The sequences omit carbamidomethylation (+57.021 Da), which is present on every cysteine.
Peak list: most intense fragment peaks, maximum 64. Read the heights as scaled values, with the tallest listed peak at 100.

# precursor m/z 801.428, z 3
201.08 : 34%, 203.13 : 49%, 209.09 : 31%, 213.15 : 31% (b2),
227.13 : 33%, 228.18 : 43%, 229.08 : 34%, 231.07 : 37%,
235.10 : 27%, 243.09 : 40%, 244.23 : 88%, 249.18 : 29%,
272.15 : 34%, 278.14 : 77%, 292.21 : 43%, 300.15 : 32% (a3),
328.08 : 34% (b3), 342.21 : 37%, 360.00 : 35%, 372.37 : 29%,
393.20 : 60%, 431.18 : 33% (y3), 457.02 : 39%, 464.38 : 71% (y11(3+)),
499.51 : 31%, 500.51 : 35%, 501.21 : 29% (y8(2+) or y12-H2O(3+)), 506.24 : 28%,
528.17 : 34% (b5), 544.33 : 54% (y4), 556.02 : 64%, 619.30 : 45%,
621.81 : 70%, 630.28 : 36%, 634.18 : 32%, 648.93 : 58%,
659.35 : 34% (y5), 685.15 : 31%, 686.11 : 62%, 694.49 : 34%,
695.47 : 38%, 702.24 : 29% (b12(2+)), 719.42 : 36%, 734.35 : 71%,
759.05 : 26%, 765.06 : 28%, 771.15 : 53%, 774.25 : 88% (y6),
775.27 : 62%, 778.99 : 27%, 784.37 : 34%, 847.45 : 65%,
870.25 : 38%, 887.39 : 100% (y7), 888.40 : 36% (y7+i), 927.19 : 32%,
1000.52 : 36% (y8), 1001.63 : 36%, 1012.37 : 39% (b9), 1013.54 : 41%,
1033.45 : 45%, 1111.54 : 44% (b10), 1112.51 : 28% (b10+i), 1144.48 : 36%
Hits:
* (-17.03)-QTDVTNKIEVYQLIDDIQKR | confident, 99%
Modified residues: cyclisation to pyroglutamate on the N-terminus | Formula: C105H172N28O36 | Intensity explained: 27% | Bond coverage: 11 of 19 | Protein match: Polyketide synthase PksN (pksN, O31782) | Position in protein: 2237-2256 | Precursor neutral mass: 2401.262 Da

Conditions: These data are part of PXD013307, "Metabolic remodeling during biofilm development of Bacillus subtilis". Source organism: Bacillus subtilis subsp. subtilis NCIB 3610 = ATCC 6051 = DSM 10. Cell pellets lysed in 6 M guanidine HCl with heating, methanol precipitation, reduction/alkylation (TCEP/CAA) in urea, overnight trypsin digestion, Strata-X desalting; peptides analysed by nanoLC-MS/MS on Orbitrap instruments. Experimental condition: strain: NCIB 3610; material: pellicle biofilm cells; time: 28 h. enzyme=trypsin. MS2 fragmentation method: HCD. Expect fragment mass errors of up to 0.5 m/z.